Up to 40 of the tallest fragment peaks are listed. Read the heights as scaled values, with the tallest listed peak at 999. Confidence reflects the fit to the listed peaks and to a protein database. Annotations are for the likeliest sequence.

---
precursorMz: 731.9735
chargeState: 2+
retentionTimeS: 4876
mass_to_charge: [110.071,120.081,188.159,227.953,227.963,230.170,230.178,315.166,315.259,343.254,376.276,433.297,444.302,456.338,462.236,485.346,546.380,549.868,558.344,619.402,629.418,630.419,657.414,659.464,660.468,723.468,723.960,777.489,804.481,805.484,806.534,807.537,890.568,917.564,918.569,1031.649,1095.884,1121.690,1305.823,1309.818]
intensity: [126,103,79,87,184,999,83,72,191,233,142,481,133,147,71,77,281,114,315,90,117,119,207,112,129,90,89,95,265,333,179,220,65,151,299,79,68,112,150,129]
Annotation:
F immonium	120.081
whole tag	230.170
internal-TNV	315.166
a1	315.259
b1	343.254
y1	376.276
y2	433.297
b2	444.302
internal-TNVF	462.236
y3	546.380
b3	558.344
a4	629.418
b4	657.414
y4	659.464
b5	804.481
y5	806.534
b6	917.564
Best hit: (tmt)-LTNVFIIGK(tmt), probability 99%
Modifications: a TMT 6/10/11-plex tag on the N-terminus and a TMT 6/10/11-plex tag on K9 | Elemental formula: C64[13C]8H121N13[15N]2O16 | Mass error: -0.0 ppm | Backbone bonds with an ion: 8 of 8 | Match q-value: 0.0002 | From protein: Small ribosomal subunit protein eS4 (RpS4, P41042) | Location: 222-230 | Measured neutral mass: 1461.932 Da | Order taken from the database: none

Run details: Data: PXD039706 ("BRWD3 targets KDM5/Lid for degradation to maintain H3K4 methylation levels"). Sample: Drosophila melanogaster. The digest was prepared with trypsin. Acquired on Orbitrap Fusion with HCD.